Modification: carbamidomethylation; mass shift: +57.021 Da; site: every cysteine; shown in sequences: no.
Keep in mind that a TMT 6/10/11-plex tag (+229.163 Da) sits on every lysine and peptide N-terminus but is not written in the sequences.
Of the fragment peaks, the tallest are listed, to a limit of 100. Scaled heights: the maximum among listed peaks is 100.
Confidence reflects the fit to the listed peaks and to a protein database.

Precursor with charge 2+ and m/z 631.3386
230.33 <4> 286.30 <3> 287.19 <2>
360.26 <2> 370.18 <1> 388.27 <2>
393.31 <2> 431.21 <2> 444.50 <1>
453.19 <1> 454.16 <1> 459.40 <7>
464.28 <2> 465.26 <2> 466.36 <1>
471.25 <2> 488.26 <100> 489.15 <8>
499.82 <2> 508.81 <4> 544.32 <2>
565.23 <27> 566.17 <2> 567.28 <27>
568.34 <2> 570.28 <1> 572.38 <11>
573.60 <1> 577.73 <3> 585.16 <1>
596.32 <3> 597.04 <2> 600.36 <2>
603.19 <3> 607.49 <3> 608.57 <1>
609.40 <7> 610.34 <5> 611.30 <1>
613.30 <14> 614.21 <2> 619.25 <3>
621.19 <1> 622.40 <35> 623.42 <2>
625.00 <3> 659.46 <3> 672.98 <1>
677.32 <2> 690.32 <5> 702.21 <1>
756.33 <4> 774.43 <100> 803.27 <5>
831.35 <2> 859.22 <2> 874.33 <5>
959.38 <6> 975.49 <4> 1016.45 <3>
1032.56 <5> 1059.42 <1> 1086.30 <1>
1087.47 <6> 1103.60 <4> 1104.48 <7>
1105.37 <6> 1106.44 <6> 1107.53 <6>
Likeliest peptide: GTALSN(deam)GQGAR (confidence 0.99)
Mods: deamidation on N6
Molecular formula: C48[13C]4H89N16[15N]O19
Theoretical neutral mass: 1260.6625 Da
Error: +0.1 ppm
Intensity explained: 60%
Bond coverage: 10 of 10
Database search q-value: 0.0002
From protein: Cytoplasmic protein NCK2 (Nck2, O55033)
Species: Mus musculus
Residues whose order the peaks leave open: none
Fragment ions: b1 287.19; b2 388.27; b3 459.40; y5 488.26; y5 13C 489.15; b4 572.38; y6 603.19; prec-H2O 2+ 622.40; b5 659.46; y7 690.32; b6-H2O 756.33; b6 774.43; b7 831.35; b8 959.38; y10 975.49; b9 1016.45; b10 1087.47

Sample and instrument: Source species: Mus musculus. The protease used was trypsin. Dissociation method: CID. Fragments were measured at unit resolution, so match them within 0.5 m/z.